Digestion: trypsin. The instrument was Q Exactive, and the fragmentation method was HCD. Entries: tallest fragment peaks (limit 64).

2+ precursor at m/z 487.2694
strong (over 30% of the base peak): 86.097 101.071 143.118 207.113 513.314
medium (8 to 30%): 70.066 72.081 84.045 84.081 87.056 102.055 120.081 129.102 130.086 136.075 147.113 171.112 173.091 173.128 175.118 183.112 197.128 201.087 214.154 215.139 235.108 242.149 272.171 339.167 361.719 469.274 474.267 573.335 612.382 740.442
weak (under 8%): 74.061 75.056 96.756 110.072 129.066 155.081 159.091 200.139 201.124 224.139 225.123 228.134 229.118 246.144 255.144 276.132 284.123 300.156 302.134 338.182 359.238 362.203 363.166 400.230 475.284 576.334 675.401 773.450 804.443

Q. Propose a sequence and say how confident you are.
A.
1. AETVVDLAR, confident

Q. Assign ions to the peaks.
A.
86.097	imm. L/I
84.045	imm. E-H2O
72.081	imm. V
573.335	y5
201.087	b2
175.118	y1
173.091	a2
102.055	imm. E
474.267	y4
359.238	y3
284.123	b3-H2O
74.061	imm. T
302.134	b3
300.156	int(DLA)
773.450	y7

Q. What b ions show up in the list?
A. b2 and b3.

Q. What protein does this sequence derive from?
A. adenosine deaminase (TRIADDRAFT_61081, B3S9Z6, Trichoplax adhaerens), residues 90 to 98.

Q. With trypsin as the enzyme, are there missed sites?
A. No missed sites.

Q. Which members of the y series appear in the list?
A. y1, y3, y4, y5 and y7.